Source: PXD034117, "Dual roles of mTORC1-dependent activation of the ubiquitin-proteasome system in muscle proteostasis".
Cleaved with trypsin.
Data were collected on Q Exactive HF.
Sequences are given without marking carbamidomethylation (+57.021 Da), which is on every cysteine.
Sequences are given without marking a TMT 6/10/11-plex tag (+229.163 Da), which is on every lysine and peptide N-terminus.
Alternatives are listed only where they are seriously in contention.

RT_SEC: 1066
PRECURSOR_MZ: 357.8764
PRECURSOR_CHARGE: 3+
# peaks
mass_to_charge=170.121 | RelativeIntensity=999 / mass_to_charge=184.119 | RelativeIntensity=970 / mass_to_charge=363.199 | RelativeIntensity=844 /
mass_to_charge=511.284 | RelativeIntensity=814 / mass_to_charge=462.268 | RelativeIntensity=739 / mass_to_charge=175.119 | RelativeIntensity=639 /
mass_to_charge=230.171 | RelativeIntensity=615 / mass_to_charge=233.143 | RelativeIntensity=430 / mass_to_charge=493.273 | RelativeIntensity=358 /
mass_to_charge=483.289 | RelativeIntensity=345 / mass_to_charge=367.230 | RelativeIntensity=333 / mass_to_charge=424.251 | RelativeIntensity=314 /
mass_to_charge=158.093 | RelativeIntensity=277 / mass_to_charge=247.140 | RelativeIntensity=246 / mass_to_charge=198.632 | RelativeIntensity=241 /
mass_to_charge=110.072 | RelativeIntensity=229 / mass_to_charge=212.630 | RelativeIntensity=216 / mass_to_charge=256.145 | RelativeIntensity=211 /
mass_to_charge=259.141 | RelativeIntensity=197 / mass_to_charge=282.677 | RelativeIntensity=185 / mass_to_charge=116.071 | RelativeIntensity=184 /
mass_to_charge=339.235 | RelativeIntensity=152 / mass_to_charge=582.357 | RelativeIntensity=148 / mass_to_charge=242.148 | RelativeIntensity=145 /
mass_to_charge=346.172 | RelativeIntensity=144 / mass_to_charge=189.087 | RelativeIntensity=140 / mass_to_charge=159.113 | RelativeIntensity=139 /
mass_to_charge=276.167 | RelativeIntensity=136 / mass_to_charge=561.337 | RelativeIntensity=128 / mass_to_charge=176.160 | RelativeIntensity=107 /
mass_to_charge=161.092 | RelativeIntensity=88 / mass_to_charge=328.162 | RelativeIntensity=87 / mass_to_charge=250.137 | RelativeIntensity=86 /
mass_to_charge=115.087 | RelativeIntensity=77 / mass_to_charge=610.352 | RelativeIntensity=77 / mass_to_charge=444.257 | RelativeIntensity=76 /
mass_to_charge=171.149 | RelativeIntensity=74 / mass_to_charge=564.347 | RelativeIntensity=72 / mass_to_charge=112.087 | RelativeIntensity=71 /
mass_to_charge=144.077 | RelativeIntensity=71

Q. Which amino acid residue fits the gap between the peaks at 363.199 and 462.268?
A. Measured gap 99.069 versus residue mass 99.068: a match to valine (V).

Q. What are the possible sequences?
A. HGSVVSTR 99%

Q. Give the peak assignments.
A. 110.072 imm(H), 112.087 imm(R-NH3), 158.093 y1-NH3, 161.092 int ST-CO, 175.119 y1, 184.119 b1^2, 189.087 int ST, 212.630 b2^2, 230.171 whole tag, 247.140 b3-H2O^2, 256.145 b3^2, 259.141 y2-NH3, 276.167 y2, 339.235 a1, 346.172 y3-NH3, 363.199 y3, 367.230 b1, 424.251 b2, 444.257 y4-H2O, 462.268 y4, 483.289 a3, 493.273 b3-H2O, 511.284 b3, 561.337 y5, 582.357 a4, 610.352 b4

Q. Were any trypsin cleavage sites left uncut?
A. Missed sites: 0.

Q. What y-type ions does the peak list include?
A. y1, y2, y3, y4 and y5.